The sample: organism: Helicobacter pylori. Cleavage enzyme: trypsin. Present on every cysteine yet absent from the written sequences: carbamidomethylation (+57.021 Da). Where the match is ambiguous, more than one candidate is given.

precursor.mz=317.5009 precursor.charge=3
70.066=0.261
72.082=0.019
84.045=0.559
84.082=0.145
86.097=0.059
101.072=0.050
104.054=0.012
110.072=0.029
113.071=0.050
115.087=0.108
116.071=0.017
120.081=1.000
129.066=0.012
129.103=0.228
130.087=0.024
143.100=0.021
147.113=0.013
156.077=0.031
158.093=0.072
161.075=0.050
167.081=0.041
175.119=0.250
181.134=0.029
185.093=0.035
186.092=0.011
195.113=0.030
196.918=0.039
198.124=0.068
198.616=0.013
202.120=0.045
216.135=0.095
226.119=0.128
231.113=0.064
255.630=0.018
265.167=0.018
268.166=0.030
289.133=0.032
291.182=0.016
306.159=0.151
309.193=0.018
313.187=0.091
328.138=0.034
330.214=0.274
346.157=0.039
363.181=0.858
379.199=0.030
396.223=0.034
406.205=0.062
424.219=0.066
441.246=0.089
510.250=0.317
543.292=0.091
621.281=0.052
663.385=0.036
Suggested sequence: KSPQFGMR (secure, 99%)
Modified residues: none; Matched intensity: 74%; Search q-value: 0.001
What each peak is: y1 175.12; y2 306.16; y3 363.18; y4 510.25; y4^2 255.63; b2 216.14; b3 313.19; b4 441.25; y1-NH3 158.09; y2-NH3 289.13; y3-NH3 346.16; y5-NH3 621.28; b2-H2O 198.12; b4-NH3 424.22; int SP-H2O 167.08; int SP 185.09; int PQ 226.12; imm. P 70.07; imm. Q-NH3 84.05; imm. K-NH3 84.08; imm. Q 101.07; imm. M 104.05; imm. F 120.08